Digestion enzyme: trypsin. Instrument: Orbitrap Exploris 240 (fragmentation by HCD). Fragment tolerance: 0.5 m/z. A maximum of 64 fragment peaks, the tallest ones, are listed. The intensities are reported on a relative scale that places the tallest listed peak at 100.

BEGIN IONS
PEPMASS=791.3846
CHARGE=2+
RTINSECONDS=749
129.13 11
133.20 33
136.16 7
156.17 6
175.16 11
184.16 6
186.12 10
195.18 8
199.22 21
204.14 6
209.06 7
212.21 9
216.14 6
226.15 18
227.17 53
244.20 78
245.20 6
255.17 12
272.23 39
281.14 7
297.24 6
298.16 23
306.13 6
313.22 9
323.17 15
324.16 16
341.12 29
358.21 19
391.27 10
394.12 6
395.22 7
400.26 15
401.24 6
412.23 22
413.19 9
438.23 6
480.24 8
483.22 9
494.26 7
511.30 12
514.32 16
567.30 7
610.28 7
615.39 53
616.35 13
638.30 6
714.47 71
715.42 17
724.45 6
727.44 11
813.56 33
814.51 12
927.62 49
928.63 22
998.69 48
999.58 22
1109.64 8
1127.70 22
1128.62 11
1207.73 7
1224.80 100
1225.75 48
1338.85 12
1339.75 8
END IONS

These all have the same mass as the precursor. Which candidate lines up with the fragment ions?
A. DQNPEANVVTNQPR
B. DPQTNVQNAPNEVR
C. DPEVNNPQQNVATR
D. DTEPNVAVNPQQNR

A, which is DQNPEANVVTNQPR. Match counts for b and y ions: 14 for A, 4 for B, 2 for C and 2 for D.

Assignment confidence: 0.99
Identified fragments: {"y1": 175.16, "y2": 272.23, "y3": 400.26, "y4": 514.32, "y5": 615.39, "y6": 714.47, "y7": 813.56, "y8": 927.62, "y9": 998.69, "y10": 1127.70, "y11": 1224.80, "y12": 1338.85, "b2": 244.20, "b3": 358.21, "y2-NH3": 255.17, "y10-H2O": 1109.64, "y11-NH3": 1207.73, "b2-H2O": 226.15, "b2-NH3": 227.17, "b3-NH3": 341.12, "b4-NH3": 438.23, "b5-NH3": 567.30, "b6-NH3": 638.30, "a2": 216.14, "y5 13C": 616.35, "y6 13C": 715.42, "y7 13C": 814.51, "y8 13C": 928.63, "y9 13C": 999.58, "y10 13C": 1128.62, "y11 13C": 1225.75, "y12 13C": 1339.75}